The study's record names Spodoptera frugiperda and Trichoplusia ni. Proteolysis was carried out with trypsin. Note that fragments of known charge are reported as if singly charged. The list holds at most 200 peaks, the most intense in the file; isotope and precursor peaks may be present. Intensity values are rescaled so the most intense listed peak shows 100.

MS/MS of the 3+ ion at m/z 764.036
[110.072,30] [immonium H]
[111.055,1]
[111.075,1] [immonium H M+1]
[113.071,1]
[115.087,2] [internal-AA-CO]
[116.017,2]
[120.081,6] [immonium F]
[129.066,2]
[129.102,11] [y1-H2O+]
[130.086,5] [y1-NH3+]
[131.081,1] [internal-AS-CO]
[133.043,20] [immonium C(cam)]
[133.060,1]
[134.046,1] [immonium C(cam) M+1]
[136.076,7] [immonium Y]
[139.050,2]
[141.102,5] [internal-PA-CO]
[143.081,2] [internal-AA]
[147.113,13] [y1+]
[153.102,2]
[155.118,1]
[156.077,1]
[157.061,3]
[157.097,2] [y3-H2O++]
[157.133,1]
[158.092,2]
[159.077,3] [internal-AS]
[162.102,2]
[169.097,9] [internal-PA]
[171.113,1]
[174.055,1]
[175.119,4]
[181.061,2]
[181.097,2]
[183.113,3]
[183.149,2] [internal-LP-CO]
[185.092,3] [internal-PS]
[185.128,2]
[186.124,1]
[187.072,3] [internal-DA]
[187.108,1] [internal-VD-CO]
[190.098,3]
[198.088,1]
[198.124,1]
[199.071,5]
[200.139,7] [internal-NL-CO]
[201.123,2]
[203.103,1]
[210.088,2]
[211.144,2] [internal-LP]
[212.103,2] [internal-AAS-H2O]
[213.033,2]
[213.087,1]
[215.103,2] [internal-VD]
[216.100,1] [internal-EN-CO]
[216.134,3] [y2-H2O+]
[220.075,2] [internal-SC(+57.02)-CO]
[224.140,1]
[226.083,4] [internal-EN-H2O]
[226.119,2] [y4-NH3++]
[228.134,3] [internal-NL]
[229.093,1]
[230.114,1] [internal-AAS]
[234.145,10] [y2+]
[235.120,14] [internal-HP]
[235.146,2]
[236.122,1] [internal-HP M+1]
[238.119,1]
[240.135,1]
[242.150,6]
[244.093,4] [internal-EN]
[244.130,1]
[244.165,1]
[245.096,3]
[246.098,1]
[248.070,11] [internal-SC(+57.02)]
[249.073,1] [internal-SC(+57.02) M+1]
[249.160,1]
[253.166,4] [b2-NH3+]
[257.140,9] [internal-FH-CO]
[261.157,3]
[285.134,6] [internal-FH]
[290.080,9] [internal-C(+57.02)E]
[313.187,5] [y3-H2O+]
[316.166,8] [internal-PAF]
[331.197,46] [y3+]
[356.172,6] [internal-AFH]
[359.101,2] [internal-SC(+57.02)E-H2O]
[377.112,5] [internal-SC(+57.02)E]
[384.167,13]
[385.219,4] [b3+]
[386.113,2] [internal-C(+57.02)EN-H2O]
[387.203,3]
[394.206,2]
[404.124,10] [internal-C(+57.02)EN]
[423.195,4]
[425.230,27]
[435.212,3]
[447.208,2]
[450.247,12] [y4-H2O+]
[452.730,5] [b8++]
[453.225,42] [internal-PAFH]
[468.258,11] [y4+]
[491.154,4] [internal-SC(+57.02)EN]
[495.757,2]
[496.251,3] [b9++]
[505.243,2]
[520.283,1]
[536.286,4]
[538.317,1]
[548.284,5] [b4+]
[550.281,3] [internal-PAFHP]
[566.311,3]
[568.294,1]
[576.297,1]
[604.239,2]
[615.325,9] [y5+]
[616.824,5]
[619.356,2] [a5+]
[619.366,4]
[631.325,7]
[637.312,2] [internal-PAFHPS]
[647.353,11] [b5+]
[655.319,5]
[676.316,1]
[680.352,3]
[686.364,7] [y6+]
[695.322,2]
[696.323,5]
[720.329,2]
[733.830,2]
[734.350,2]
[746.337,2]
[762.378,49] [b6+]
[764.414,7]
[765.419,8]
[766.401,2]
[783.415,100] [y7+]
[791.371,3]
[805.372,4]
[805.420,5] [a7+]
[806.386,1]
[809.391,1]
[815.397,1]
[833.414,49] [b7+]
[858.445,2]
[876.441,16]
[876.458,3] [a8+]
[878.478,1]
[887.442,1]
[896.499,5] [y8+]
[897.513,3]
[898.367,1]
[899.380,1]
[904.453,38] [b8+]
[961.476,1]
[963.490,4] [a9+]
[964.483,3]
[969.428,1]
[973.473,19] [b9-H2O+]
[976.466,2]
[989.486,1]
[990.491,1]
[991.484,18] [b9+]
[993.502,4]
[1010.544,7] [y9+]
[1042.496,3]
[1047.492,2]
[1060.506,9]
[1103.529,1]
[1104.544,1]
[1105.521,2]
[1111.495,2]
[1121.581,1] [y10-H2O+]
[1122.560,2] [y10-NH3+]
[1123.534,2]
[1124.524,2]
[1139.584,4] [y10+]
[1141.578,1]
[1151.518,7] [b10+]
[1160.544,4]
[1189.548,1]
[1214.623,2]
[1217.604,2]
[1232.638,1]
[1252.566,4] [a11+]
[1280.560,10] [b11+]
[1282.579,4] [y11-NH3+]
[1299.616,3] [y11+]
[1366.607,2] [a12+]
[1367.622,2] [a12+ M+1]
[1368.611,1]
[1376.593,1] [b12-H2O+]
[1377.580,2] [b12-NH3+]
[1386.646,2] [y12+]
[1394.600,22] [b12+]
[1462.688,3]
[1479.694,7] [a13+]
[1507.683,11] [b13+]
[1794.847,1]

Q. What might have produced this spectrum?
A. IRDYVDAASC(+57.02)ENLPAFHPSK [99%]

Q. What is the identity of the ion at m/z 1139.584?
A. The signal at m/z 1139.584 corresponds to y10+, namely the last 10 residues (ENLPAFHPSK), charge 1+.

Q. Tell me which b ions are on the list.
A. b3, b4, b5, b6, b7, b8, b9, b10, b11, b12 and b13.